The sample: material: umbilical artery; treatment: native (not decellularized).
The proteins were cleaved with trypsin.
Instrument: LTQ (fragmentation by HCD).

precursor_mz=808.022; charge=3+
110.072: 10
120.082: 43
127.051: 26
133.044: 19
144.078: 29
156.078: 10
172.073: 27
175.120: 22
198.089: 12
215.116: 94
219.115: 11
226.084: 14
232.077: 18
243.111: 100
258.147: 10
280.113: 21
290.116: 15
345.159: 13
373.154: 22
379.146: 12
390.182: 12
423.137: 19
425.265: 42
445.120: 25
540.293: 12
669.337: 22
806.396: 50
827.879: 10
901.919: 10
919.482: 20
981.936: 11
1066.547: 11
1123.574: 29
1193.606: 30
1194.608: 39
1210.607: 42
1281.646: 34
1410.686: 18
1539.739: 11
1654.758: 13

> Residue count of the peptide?
Number of residues: 20.

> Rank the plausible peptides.
[Carbamidomethyl]-NAFAC[Carbamidomethyl]FDEEASGFIHEDHLR [probable, 85%]

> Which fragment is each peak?
243.111 is b2, 215.116 is a2, 806.396 is y6, 120.082 is imm F, 1210.607 is y10, 425.265 is y3, 1281.646 is y11, 144.078 is a1, 1123.574 is y9, 172.073 is b1, 669.337 is y5, 175.120 is y1, 373.154 is b3-17, 919.482 is y7, 133.044 is imm C(cam), 423.137 is C[Carbamidomethyl]FD internal, 1410.686 is y12, 232.077 is AC[Carbamidomethyl] internal, 226.084 is b2-17, 1654.758 is y14, 540.293 is y4, 379.146 is FAC[Carbamidomethyl] internal, 390.182 is b3, 1539.739 is y13, 219.115 is AF internal, 1066.547 is y8, 110.072 is imm H, 827.879 is y14(2+)

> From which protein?
Myosin regulatory light polypeptide 9 (MYL9, P24844), residues 105 to 124.

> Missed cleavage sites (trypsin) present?
Missed cleavages: none.

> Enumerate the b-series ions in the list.
b1, b2 and b3.